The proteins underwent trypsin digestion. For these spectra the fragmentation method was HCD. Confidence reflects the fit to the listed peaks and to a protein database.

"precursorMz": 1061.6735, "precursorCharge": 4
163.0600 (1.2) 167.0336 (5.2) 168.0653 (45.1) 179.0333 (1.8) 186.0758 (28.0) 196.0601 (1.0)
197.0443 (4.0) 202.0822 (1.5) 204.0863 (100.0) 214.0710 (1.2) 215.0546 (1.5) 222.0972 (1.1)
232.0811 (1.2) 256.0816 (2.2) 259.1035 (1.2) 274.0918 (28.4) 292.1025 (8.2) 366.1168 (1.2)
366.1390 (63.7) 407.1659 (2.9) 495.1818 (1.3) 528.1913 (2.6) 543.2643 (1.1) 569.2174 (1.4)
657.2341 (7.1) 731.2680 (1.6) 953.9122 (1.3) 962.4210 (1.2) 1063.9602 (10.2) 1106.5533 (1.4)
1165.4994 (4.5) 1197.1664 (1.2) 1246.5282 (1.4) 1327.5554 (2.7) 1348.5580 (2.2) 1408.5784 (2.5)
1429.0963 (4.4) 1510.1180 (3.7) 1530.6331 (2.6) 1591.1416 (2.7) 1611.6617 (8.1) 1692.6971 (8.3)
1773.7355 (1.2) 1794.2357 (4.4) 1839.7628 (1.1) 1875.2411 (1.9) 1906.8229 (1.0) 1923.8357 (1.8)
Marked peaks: no ion series assigned
Plausible peptides: no reliable match